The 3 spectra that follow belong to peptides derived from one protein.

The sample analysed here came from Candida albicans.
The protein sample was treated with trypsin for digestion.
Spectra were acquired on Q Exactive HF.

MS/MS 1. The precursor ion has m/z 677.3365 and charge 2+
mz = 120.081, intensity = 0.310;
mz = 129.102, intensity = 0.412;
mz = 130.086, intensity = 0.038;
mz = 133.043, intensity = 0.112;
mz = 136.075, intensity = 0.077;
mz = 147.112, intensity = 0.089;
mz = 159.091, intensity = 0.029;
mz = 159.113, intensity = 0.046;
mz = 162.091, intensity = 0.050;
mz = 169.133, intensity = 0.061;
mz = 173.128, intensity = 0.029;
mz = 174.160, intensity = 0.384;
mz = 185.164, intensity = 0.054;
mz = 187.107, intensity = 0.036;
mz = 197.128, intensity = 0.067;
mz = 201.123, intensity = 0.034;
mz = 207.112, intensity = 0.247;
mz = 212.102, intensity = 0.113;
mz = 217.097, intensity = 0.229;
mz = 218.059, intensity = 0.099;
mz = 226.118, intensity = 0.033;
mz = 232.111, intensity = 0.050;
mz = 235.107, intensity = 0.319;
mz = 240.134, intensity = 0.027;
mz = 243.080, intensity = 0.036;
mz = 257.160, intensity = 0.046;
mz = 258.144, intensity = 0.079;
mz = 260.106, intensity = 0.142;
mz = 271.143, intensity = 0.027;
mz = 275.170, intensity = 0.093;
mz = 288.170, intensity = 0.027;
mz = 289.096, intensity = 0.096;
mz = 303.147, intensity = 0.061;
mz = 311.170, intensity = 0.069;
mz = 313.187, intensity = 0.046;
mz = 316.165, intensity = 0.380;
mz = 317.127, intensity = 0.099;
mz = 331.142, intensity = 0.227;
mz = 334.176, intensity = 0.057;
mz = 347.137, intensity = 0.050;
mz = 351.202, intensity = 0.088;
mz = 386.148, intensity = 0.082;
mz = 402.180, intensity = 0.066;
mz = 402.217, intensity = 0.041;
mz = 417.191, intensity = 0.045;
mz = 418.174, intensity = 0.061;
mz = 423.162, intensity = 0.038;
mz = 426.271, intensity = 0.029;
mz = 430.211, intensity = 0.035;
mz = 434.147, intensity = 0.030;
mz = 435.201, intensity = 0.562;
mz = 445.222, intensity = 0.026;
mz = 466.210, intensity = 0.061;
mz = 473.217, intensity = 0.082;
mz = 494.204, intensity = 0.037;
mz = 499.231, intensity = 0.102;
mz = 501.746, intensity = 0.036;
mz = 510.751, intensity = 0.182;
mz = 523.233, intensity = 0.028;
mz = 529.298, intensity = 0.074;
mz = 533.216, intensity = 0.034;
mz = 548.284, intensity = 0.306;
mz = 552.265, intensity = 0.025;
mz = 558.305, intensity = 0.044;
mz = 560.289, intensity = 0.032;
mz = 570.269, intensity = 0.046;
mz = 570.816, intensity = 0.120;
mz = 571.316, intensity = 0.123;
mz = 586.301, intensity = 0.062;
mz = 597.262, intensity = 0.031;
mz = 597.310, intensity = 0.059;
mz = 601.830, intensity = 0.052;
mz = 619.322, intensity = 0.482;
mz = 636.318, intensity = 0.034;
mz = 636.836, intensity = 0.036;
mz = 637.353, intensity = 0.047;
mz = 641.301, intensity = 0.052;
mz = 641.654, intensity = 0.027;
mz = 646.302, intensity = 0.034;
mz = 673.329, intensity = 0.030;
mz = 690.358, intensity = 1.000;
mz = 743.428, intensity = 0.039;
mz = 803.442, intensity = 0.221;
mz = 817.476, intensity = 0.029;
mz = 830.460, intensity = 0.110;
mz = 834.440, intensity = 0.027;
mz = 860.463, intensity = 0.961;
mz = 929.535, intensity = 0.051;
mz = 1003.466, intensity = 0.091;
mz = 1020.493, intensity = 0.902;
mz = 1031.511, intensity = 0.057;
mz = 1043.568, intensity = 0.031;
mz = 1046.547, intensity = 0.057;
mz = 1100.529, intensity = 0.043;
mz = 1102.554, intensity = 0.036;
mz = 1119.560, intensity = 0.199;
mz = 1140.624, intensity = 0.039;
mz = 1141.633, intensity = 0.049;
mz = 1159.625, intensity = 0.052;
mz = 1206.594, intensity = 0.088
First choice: FSVC(cam)GIAAIC(cam)QK
How sure: near certain, 99%
Peak labels: 120.081 [immonium F] | 129.102 [y1-H2O] | 130.086 [y1-NH3] | 133.043 [immonium C(cam)] | 147.112 [y1] | 159.113 [int. SV-CO] | 187.107 [int. SV] | 207.112 [a2] | 217.097 [b2-H2O] | 218.059 [int. C(cam)G] | 232.111 [int. VC(cam)-CO] | 235.107 [b2] | 257.160 [y2-H2O] | 258.144 [y2-NH3] | 260.106 [int. VC(cam)] | 275.170 [y2] | 289.096 [int. C(cam)Q] | 313.187 [int. GIAA] | 316.165 [b3-H2O] | 317.127 [int. VC(cam)G] | 331.142 [int. C(cam)GI] | 334.176 [b3] | 347.137 [int. SVC(cam)] | 402.180 [int. IC(cam)Q] | 417.191 [y3-H2O] | 418.174 [y3-NH3] | 430.211 [int. VC(cam)GI] | 435.201 [y3] | 466.210 [a4] | 473.217 [int. AIC(cam)Q] | 494.204 [b4] | 510.751 [y9(2+)] | 533.216 [b5-H2O] | 548.284 [y4] | 560.289 [y10(2+)] | 619.322 [y5] | 646.302 [b6-H2O] | 673.329 [y6-NH3] | 690.358 [y6] | 803.442 [y7] | 860.463 [y8] | 1003.466 [y9-NH3] | 1020.493 [y9] | 1119.560 [y10] | 1206.594 [y11]

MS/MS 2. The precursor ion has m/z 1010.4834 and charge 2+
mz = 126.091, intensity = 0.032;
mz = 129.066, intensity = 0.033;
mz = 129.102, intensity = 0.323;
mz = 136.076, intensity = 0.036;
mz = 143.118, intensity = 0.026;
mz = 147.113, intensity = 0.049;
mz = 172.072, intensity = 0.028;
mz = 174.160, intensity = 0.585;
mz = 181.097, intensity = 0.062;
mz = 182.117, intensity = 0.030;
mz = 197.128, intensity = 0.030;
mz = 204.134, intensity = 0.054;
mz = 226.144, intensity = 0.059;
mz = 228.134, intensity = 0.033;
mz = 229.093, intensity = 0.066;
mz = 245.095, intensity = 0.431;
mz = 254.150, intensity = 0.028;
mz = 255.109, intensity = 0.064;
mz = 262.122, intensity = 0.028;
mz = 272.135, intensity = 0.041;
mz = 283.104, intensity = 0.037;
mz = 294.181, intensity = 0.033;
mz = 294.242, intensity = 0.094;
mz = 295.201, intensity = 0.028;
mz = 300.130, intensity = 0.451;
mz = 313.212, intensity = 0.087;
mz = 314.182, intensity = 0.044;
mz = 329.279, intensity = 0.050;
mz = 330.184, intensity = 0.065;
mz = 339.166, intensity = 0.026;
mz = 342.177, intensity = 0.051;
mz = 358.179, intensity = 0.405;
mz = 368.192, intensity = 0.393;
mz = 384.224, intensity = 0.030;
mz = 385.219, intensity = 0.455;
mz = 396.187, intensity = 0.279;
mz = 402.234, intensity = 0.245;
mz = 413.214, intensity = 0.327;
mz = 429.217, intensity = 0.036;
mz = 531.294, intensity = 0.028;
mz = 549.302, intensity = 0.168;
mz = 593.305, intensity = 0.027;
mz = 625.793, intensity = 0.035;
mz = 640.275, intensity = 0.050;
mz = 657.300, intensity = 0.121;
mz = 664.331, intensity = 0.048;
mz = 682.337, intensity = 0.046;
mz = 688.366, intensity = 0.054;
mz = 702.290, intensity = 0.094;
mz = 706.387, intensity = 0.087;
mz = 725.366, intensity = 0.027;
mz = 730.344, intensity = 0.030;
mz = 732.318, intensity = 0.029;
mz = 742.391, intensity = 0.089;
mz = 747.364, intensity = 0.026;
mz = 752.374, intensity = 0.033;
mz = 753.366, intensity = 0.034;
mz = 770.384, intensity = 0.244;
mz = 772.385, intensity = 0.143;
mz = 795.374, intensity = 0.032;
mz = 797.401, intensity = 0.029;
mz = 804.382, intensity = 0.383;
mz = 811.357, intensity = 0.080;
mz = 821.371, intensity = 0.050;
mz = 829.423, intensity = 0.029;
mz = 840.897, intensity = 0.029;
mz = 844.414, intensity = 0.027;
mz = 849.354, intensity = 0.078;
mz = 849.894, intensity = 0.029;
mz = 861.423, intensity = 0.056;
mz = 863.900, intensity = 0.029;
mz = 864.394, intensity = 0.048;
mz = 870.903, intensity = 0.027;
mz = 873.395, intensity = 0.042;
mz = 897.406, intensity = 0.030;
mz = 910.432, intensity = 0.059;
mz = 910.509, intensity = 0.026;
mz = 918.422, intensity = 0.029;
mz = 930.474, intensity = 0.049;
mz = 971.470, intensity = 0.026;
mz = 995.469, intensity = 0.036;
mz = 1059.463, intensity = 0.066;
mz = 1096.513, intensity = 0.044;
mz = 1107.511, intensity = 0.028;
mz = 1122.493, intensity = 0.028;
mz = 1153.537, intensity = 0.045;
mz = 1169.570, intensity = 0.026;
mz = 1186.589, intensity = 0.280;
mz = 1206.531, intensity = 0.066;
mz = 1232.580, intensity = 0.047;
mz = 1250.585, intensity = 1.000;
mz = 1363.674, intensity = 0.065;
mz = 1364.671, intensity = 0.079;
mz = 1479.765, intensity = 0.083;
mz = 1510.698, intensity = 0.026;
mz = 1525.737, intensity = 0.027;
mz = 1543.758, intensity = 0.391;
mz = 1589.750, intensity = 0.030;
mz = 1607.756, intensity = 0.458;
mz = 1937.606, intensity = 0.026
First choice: AGGNIPM(ox)IPGWVM(ox)DFPTGK
How sure: near certain, 99%
Peak labels: 129.066 [b2] | 129.102 [y1-H2O] | 147.113 [y1] | 172.072 [int. GN] | 204.134 [y2] | 228.134 [int. NI] | 229.093 [int. GGN] | 245.095 [int. PM(ox)] | 272.135 [a4] | 283.104 [b4-NH3] | 300.130 [b4] | 342.177 [int. GGNI] | 358.179 [int. IPM(ox)] | 384.224 [y4-H2O] | 385.219 [a5] | 396.187 [b5-NH3] | 402.234 [y4] | 413.214 [b5] | 531.294 [y5-H2O] | 549.302 [y5] | 593.305 [b7-CH4SO] | 625.793 [y11(2+)] | 640.275 [b7-NH3] | 657.300 [b7] | 664.331 [y6] | 682.337 [y12(2+)] | 702.290 [int. PGWVM(ox)D] | 706.387 [b8-CH4SO] | 742.391 [a8] | 747.364 [y7-CH4SO] | 752.374 [b8-H2O] | 753.366 [b8-NH3] | 770.384 [b8] | 772.385 [y14-CH4SO(2+)] | 795.374 [y14-H2O(2+)] | 804.382 [y14(2+)] | 811.357 [y7] | 910.432 [y8] | 1096.513 [y9] | 1153.537 [y10] | 1186.589 [y11-CH4SO] | 1232.580 [y11-H2O] | 1250.585 [y11] | 1363.674 [y12] | 1364.671 [y12 isotope] | 1510.698 [y13] | 1543.758 [y14-CH4SO] | 1589.750 [y14-H2O] | 1607.756 [y14]

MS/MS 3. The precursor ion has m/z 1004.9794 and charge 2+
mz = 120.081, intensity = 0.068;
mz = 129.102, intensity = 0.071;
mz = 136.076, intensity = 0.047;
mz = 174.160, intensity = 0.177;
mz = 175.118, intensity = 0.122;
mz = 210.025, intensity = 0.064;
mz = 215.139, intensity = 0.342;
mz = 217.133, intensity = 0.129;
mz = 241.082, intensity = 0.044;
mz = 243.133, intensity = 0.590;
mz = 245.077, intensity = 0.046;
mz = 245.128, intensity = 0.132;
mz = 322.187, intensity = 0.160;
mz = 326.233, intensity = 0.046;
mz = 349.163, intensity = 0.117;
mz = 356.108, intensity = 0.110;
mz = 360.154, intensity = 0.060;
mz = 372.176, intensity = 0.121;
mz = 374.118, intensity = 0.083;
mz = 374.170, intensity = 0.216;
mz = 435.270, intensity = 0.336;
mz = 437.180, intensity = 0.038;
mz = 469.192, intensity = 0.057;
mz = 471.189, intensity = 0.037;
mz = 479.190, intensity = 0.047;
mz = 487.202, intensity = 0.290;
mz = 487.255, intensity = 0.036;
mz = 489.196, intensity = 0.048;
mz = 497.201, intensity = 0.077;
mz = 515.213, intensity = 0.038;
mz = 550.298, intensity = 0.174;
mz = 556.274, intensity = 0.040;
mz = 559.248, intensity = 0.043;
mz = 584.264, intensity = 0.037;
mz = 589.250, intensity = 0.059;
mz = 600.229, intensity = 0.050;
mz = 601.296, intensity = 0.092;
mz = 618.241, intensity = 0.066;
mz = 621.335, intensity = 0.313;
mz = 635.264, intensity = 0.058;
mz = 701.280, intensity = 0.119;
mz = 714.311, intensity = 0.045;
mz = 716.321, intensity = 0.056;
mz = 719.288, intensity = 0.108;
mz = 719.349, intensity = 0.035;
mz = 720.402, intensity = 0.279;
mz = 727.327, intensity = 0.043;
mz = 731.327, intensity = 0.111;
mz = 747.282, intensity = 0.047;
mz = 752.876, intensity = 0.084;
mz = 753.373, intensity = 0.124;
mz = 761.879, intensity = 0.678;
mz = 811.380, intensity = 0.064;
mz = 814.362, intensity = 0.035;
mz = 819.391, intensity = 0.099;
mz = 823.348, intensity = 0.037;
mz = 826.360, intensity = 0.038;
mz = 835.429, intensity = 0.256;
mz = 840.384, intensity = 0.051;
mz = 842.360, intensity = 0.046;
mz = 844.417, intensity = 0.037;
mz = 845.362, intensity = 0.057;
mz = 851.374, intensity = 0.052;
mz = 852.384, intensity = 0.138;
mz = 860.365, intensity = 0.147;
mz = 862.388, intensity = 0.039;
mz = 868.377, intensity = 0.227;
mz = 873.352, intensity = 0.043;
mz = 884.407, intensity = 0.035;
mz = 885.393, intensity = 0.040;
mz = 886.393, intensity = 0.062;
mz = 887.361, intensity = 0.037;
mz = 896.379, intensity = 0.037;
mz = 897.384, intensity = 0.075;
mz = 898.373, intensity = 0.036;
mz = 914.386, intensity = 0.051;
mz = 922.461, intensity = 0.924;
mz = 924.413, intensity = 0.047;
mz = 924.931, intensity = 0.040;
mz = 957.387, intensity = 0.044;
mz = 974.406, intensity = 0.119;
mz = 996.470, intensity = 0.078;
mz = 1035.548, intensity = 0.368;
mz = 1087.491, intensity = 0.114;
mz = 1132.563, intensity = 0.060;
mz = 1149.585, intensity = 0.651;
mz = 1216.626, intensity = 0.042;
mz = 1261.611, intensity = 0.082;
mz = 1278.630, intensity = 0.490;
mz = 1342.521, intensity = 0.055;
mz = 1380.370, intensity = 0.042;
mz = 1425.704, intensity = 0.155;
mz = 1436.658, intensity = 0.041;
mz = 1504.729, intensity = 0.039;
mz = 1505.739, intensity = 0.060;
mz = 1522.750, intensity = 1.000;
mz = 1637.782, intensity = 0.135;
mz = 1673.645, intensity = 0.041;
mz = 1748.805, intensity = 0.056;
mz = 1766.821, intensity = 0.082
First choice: IEEDPFENLSDVADLFR
How sure: near certain, 99%
Peak labels: 120.081 [immonium F] | 175.118 [y1] | 215.139 [a2] | 217.133 [int. PF-CO] | 243.133 [b2] | 245.077 [int. ED] | 245.128 [int. PF] | 322.187 [y2] | 356.108 [int. EED-H2O] | 360.154 [int. DPF] | 372.176 [b3] | 374.118 [int. EED] | 374.170 [int. PFE] | 435.270 [y3] | 469.192 [b4-H2O] | 487.202 [b4] | 489.196 [int. EDPF] | 550.298 [y4] | 601.296 [int. PFENL] | 621.335 [y5] | 720.402 [y6] | 731.327 [b6] | 752.876 [y13-H2O(2+)] | 753.373 [y13-NH3(2+)] | 761.879 [y13(2+)] | 819.391 [y14(2+)] | 835.429 [y7] | 842.360 [b7-H2O] | 860.365 [b7] | 922.461 [y8] | 957.387 [b8-NH3] | 974.406 [b8] | 996.470 [precursor-NH3(2+)] | 1035.548 [y9] | 1087.491 [b9] | 1132.563 [y10-NH3] | 1149.585 [y10] | 1261.611 [y11-NH3] | 1278.630 [y11] | 1425.704 [y12] | 1504.729 [y13-H2O] | 1505.739 [y13-H2O isotope] | 1522.750 [y13] | 1637.782 [y14] | 1748.805 [y15-H2O] | 1766.821 [y15]

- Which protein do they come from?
  Hexokinase-2 (HXK2, P83776).

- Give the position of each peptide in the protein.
  AGGNIPMIPGWVMDFPTGK (59-77), IEEDPFENLSDVADLFR (350-366), FSVCGIAAICQK (395-406).

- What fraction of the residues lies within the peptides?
  The coverage comes to 48 of 484 residues, or 10%.